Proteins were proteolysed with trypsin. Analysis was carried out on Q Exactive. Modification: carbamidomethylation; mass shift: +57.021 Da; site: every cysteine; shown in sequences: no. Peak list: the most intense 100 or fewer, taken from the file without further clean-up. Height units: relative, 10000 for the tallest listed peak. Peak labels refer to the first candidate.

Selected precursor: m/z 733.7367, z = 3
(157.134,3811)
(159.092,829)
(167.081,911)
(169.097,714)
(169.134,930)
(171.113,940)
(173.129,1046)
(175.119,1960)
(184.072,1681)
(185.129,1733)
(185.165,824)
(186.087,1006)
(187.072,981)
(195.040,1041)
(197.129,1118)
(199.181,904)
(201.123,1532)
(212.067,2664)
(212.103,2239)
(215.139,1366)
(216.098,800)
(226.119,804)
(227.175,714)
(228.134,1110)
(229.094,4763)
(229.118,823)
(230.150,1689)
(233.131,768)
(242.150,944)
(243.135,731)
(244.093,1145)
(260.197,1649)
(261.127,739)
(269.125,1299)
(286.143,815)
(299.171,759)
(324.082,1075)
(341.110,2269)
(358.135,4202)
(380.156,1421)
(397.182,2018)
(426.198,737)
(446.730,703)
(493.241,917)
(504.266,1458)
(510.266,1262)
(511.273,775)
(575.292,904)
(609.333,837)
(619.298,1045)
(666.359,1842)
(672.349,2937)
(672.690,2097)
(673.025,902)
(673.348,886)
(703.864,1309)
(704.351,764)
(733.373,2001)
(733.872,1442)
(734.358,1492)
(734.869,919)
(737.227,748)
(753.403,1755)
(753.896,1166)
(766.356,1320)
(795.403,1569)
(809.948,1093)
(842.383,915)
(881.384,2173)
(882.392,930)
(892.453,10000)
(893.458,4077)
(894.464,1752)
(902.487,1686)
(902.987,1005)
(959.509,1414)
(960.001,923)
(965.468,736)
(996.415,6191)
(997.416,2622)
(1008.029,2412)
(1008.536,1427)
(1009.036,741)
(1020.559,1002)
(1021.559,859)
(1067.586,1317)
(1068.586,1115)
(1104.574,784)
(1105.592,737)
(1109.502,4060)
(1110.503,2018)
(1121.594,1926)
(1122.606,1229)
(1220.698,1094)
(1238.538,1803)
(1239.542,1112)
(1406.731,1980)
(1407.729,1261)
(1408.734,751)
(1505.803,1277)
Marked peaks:
157.134  a2
175.119  y1
185.129  b2
269.125  internal-PNG
286.143  internal-VGE
299.171  internal-GQI
397.182  internal-PNGQ
446.730  y7^2
510.266  internal-PNGQI
511.273  internal-PNGQI iso1
609.333  internal-PNGQIV
666.359  y5
703.864  y12^2
753.403  y13^2
795.403  y6
809.948  y14^2
892.453  y7
893.458  y7 iso1
894.464  y7 iso2
902.487  y16^2
902.987  y16^2 iso1
959.509  y17^2
1008.029  y18^2
1008.536  y18^2 iso1
1009.036  y18^2 iso2
1020.559  y8
1021.559  y8 iso1
1104.574  y9-17
1121.594  y9
1122.606  y9 iso1
1406.731  y12
1407.729  y12 iso1
1408.734  y12 iso2
1505.803  y13
Best match: ALPNGQIVGEVTKPETINYR (very high, 99%)
Elemental formula: C97H159N27O31; Mass error: +8.5 ppm; Measured neutral mass: 2198.188 Da